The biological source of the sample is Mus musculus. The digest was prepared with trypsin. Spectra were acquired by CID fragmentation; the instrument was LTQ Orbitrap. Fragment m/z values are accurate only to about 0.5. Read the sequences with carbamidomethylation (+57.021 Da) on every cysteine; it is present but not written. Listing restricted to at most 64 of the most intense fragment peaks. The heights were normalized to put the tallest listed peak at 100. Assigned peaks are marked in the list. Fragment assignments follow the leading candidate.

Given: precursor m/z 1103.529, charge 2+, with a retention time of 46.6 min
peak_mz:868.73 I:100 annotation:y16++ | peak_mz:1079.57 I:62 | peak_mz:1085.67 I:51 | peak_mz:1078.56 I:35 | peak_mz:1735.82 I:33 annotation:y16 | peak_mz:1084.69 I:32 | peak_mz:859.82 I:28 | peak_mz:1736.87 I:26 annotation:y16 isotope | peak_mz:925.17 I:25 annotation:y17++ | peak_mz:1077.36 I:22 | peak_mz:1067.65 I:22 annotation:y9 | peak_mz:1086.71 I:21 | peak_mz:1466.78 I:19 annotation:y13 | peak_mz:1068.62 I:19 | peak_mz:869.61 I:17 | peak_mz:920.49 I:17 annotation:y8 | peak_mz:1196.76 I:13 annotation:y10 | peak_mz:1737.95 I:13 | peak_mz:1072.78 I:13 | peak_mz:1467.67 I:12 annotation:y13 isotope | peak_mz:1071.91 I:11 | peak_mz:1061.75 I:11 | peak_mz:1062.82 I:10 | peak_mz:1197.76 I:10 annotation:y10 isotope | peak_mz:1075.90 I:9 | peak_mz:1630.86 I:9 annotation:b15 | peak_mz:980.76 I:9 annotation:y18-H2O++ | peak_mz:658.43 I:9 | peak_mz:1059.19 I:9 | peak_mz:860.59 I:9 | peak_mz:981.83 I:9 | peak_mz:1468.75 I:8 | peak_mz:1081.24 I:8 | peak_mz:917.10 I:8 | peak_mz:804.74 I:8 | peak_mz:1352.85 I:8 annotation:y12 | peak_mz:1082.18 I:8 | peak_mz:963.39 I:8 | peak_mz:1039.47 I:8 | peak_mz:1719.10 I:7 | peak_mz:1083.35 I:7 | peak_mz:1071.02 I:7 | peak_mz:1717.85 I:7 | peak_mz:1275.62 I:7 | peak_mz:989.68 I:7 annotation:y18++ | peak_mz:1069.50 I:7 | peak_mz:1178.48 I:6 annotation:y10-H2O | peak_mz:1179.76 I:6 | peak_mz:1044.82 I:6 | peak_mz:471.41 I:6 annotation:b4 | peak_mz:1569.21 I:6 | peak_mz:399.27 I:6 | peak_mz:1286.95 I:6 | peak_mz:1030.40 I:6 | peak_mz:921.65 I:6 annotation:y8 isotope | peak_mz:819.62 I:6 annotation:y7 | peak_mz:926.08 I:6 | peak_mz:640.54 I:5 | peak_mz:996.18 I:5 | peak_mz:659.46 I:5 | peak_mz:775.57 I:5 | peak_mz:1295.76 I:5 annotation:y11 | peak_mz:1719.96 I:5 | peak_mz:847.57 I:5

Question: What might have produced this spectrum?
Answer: VEELPGDNGVEFTQDDSVKK
Probability: 0.99

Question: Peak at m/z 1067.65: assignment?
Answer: At m/z 1067.65: y9, corresponding to the last 9 residues (FTQDDSVKK), charge 1+.

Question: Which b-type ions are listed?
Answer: b4 and b15.

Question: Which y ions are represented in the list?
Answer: y7, y8, y9, y10, y11, y12, y13, y16, y17 and y18.